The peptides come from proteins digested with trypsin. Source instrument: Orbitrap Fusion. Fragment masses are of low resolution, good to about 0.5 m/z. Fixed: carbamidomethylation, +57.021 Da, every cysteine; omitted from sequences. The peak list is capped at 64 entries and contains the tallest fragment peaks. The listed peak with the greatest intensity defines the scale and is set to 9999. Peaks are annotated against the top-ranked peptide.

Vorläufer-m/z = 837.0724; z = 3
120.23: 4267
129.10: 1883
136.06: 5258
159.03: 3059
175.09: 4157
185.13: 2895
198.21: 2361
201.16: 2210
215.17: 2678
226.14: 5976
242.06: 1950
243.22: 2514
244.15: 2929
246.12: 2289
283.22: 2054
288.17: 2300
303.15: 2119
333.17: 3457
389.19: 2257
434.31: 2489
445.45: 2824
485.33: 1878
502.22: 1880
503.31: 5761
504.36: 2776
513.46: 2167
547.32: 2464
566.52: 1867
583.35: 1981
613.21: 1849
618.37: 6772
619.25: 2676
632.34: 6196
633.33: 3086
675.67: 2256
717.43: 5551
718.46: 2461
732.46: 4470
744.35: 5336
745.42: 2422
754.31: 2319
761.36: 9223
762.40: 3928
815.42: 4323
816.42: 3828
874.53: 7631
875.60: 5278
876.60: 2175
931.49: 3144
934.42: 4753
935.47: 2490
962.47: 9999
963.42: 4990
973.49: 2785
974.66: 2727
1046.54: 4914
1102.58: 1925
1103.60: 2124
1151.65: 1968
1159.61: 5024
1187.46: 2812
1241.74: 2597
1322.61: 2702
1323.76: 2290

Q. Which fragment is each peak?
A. b8 (962.47); y6 (618.37); y7 (717.43); b6 (744.35); immonium Y (136.06); y11 (1159.61); b8 13C (963.42); y10 (1046.54); b12^2 (732.46); b7 (815.42); immonium F (120.23); y1 (175.09); y9 (931.49); b10 (1187.46); y12 (1322.61); y6 13C (619.25); y4 (434.31); y5 (547.32); y7 13C (718.46); b6 13C (745.42); y12 13C (1323.76); y2 (246.12); b11^2 (675.67); y3 (303.15); b4 (502.22)

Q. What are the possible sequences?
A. DDRDIEAFPQYLDDVVALMGAR
Probability: 0.99

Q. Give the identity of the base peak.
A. That's b8 at m/z 962.47, in other words the first 8 residues (DDRDIEAF), charge 1+.

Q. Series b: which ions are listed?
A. b4, b6, b7, b8, b10, b11 and b12.

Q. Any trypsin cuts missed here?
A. 1 left uncut: after R3.

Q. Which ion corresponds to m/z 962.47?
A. m/z 962.47 is labelled b8, which refers to the first 8 residues (DDRDIEAF), charge 1+.